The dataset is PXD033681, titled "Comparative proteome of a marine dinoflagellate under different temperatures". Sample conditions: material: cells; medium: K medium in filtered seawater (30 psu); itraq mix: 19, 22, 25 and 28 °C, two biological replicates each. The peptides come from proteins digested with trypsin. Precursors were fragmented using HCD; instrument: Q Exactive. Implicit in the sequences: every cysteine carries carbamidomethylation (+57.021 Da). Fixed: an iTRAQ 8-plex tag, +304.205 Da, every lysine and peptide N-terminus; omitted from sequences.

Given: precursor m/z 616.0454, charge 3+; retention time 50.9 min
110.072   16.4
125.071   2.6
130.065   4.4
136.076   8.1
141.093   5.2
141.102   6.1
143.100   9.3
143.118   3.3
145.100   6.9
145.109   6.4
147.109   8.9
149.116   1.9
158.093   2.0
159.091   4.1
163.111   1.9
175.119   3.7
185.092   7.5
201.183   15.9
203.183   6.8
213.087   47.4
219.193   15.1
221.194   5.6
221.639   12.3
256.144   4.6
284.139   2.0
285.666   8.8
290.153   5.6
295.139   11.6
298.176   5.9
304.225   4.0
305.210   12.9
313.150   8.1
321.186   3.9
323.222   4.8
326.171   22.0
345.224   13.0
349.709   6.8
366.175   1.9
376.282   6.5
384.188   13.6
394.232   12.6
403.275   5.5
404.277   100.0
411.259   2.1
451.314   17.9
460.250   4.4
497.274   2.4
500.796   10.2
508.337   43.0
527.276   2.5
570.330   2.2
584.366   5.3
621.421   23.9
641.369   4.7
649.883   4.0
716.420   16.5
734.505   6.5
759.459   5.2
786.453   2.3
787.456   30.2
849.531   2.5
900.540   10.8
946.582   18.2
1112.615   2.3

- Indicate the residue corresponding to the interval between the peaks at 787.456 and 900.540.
  A residue mass of 113.084, that of leucine or isoleucine (L/I), matches the observed gap of 113.084.

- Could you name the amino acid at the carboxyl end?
  The residue is lysine (K).

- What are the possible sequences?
  VPTNALPDLIGK (high)

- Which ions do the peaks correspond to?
  185.092 internal-PD-CO, 213.087 internal-PD, 295.139 internal-PTN-H2O, 305.210 whole tag, 313.150 internal-PTN, 326.171 internal-LPD, 376.282 a(1), 384.188 internal-PTNA, 404.277 b(1), 451.314 y(1), 508.337 y(2), 584.366 b(3)-H2O, 621.421 y(3), 716.420 b(4), 734.505 y(4), 759.459 a(5), 787.456 b(5), 849.531 y(5), 900.540 b(6), 946.582 y(6), 1112.615 b(8)

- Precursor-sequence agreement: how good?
  m/z (calc) = 616.0468; error = -2.2 ppm.

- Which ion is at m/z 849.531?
  m/z 849.531 = y(5); the last 5 residues (DLIGK), charge 1+.